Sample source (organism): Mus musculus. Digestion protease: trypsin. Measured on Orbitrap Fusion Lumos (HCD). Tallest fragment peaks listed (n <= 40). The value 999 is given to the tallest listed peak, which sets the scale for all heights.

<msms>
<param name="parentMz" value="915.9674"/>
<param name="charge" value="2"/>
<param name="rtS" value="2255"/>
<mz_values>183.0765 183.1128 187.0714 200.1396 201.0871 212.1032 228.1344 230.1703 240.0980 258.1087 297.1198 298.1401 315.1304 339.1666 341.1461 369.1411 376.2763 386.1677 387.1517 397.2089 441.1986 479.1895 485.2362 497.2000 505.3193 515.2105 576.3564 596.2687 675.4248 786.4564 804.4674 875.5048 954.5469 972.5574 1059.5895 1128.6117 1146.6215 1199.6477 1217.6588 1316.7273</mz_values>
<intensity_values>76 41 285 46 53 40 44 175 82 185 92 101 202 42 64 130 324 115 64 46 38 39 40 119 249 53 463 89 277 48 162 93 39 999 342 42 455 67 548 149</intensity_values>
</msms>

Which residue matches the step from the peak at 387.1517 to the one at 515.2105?
The distance between the peaks is 128.0588, which fits the residue mass of glutamine (Q), 128.0586.

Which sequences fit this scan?
EAGEQVASSPAEVAEK(+229.16)
Confidence in the match: 99%

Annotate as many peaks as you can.
183.0765: b2-H2O | 187.0714: int(GE) | 200.1396: int(QV-CO) | 201.0871: b2 | 228.1344: int(QV) | 230.1703: cleaved tag | 240.0980: b3-H2O | 258.1087: b3 | 297.1198: int(GEQ-H2O) | 298.1401: int(PAE) | 315.1304: int(GEQ) | 369.1411: b4-H2O | 376.2763: y1 | 386.1677: int(AGEQ) | 387.1517: b4 | 397.2089: int(PAEV) | 497.2000: b5-H2O | 505.3193: y2 | 515.2105: b5 | 576.3564: y3 | 596.2687: b6-H2O | 675.4248: y4 | 786.4564: y5-H2O | 804.4674: y5 | 875.5048: y6 | 954.5469: y7-H2O | 972.5574: y7 | 1059.5895: y8 | 1128.6117: y9-H2O | 1146.6215: y9 | 1199.6477: y10-H2O | 1217.6588: y10 | 1316.7273: y11

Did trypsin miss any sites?
Zero.

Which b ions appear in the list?
b2, b3, b4 and b5.

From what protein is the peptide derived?
3-hydroxyisobutyrate dehydrogenase, mitochondrial (Hibadh, Q99L13), residues 79 to 94.